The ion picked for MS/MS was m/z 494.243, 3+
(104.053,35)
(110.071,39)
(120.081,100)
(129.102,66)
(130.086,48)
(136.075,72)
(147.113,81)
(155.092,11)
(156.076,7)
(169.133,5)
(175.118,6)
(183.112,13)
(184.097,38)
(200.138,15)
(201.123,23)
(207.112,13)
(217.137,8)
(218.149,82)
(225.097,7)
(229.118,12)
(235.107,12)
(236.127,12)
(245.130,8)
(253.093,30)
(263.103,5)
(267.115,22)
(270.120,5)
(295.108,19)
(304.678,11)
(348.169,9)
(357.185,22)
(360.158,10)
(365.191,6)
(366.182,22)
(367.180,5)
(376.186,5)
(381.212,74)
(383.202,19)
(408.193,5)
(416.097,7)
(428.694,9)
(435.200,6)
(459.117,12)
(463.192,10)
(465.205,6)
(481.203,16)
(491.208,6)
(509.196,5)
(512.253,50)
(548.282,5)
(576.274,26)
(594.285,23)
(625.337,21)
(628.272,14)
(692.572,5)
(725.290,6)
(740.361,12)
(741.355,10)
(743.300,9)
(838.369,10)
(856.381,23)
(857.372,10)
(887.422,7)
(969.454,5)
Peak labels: 147.11 (y1+ +K); 218.15 (y2+ +A); 381.21 (y3+ +Y); 512.25 (y4+ +M); 625.34 (y5+ +L); 740.36 (y6+ +D); 887.42 (y7+ +F); 229.12 (b2+ +LD); 594.29 (b4+ +HK[Succinyl]); 741.36 (b5+ +F); 856.38 (b6+ +D); 428.69 (b6++); 129.10 (y1-H2O+); 130.09 (y1-NH3+); 200.14 (y2-H2O+); 348.17 (b3-H2O+); 576.27 (b4-H2O+); 838.37 (b6-H2O+); 201.12 (a2+); 207.11 (internal-YA-CO); 217.14 (internal-LM-CO); 225.10 (internal-DH-CO); 235.11 (internal-YA); 245.13 (internal-LM); 253.09 (internal-DH); 263.10 (internal-FD); 267.12 (internal-MY-CO); 295.11 (internal-MY); 360.16 (internal-DLM); 376.19 (internal-K[Succinyl]F); 408.19 (internal-LMY); 481.20 (internal-DHK[Succinyl]); 628.27 (internal-DHK[Succinyl]F); 104.05 (M immonium); 110.07 (H immonium); 120.08 (F immonium); 136.08 (Y immonium)
Proposed peptides: {"LDHK[Succinyl]FDLMYAK": "99%"}
Mods: succinylation on K4
Calculated monoisotopic mass: 1479.7068 Da
Intensity explained: 79%
Bonds covered: 8 of 10
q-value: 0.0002
Precursor neutral mass: 1479.707 Da
Order not fixed by the main ion series: L1-D2, H3-K4

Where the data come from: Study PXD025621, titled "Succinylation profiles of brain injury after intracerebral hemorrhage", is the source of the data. Organism(s): Mus musculus. Sample details: strain: C57BL/6; material: brain tissue; treatment: sham (saline injection); time: 3 days after surgery; extract: succinyllysine-enriched peptides. The digesting enzyme was trypsin. The spectra come from Q Exactive HF, and fragmentation was by HCD.